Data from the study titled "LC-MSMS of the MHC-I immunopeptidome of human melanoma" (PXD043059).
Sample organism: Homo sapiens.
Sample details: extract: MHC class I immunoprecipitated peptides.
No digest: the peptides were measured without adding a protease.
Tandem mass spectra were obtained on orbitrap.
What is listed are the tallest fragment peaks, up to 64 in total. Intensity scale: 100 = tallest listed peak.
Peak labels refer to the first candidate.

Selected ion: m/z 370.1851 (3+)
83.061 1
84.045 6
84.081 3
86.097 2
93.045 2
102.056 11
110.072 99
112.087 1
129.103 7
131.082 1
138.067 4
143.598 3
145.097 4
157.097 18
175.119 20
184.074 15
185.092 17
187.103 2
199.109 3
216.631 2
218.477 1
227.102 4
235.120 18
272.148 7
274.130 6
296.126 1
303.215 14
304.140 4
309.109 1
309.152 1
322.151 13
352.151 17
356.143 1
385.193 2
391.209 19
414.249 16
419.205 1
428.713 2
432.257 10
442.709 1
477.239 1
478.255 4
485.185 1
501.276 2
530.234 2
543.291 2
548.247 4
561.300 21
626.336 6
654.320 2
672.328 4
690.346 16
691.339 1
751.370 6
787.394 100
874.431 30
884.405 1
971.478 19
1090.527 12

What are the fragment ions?
175.119: y1 | 303.215: y2 | 432.257: y3 | 216.631: y3²⁺ | 561.300: y4 | 690.346: y5 | 787.394: y6 | 874.431: y7 | 971.478: y8 | 235.120: b2 | 322.151: b3 | 419.205: b4 | 548.247: b5 | 143.598: y2-NH3²⁺ | 414.249: y3-H2O | 543.291: y4-H2O | 272.148: y4-H2O²⁺ | 672.328: y5-H2O | 385.193: y6-H2O²⁺ | 428.713: y7-H2O²⁺ | 477.239: y8-H2O²⁺ | 304.140: b3-H2O | 530.234: b5-H2O | 391.209: a4 | 157.097: internal PS-CO | 185.092: internal PS | 199.109: internal PE-CO | 227.102: internal PE | 356.143: internal PEE | 485.185: internal PEEE | 84.045: immonium E-H2O | 84.081: immonium K-NH3 | 102.056: immonium E | 110.072: immonium H | 112.087: immonium R-NH3

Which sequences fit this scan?
HPSPEEEKR
Probability correct: 99%